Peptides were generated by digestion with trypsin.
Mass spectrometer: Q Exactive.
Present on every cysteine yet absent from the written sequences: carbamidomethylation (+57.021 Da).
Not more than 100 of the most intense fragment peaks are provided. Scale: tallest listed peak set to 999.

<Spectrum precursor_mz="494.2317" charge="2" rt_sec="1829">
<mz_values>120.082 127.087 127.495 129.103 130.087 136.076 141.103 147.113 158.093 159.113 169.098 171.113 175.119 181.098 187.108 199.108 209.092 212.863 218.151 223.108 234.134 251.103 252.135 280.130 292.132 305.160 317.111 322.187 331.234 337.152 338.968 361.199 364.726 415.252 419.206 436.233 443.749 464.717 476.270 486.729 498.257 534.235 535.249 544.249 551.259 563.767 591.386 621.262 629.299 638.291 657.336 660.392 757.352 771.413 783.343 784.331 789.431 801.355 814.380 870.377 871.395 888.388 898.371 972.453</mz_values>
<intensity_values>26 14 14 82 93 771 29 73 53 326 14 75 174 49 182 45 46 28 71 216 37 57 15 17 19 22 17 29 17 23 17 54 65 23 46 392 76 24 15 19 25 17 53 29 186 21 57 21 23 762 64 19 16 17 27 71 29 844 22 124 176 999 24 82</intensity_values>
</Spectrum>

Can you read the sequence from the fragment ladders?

The precursor has m/z 494.2317 and charge 2+, which gives a neutral mass of 986.449 Da.

y ladder, read from the C-terminal end, beginning with water plus a proton (19.018):
y1 175.119: +156.101 = R
y2 322.187: +147.068 = F
y3 436.233: +114.046 = N
y4 551.259: +115.026 = D
y5 638.291: +87.032 = S
y6 801.355: +163.064 = Y
y7 888.388: +87.033 = S
Between the last y ion and the whole peptide (MH+): 99.07 = V

The spectrum is assigned to VSYSDNFR, calculated mass 986.446 Da.

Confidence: 0.99
Explained peaks: imm. F at 120.082 | imm. Y at 136.076 | y1-NH3 at 158.093 | a2 at 159.113 | b2-H2O at 169.098 | y1 at 175.119 | b2 at 187.108 | int(SY-CO) at 223.108 | int(SY) at 251.103 | y2-NH3 at 305.160 | int(SDN) at 317.111 | y2 at 322.187 | y3-NH3 at 419.206 | y3 at 436.233 | y4-NH3 at 534.235 | y4 at 551.259 | y5-NH3 at 621.262 | y5 at 638.291 | y6-H2O at 783.343 | y6-NH3 at 784.331 | y6 at 801.355 | y7-H2O at 870.377 | y7 at 888.388